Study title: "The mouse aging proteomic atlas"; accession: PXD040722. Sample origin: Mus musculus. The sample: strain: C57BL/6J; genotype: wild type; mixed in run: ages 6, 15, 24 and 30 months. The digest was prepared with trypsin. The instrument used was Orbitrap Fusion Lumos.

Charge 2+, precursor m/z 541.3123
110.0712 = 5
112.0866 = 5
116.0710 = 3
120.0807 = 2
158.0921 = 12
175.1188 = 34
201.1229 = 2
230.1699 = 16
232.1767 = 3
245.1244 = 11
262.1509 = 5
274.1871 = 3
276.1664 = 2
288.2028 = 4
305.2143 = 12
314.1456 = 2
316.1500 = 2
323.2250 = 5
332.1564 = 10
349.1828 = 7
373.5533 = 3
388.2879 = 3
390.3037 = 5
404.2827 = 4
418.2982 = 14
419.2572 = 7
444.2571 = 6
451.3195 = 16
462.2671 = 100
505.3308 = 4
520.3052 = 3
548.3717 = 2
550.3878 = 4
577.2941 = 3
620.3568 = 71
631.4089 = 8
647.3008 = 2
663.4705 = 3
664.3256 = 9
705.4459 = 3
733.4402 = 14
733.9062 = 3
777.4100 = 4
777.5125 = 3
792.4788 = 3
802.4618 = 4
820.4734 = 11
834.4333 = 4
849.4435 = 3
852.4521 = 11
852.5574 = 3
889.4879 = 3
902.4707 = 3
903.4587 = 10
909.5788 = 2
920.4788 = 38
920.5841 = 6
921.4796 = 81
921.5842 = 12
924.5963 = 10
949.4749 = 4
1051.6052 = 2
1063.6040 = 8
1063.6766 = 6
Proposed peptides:
- (+304.21)-LSDLSSR [almost certain]
Molecular formula: C39[13C]7H81N11[15N]2O16
Theoretical neutral mass: 1080.6100 Da
Intensity explained: 53%
Bonds covered: 6 of 6
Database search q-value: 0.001
Protein: LIM and senescent cell antigen-like-containing domain protein 2 (Lims2, Q91XD2)
Residues: 323-329
Measured neutral mass: 1080.610 Da
Order not fixed by the main ion series: none
Peaks accounted for:
- 112.09: imm R-NH3
- 158.09: y1-NH3
- 175.12: y1
- 201.12: int LS
- 245.12: y2-NH3
- 262.15: y2
- 305.21: intact tag
- 316.15: int SDL
- 332.16: y3-NH3
- 349.18: y3
- 390.30: a1
- 418.30: b1
- 444.26: y4-H2O
- 462.27: y4
- 505.33: b2
- 577.29: y5
- 620.36: b3
- 647.30: y6-NH3
- 664.33: y6
- 705.45: a4
- 733.44: b4
- 792.48: a5
- 802.46: b5-H2O
- 820.47: b5
- 889.49: b6-H2O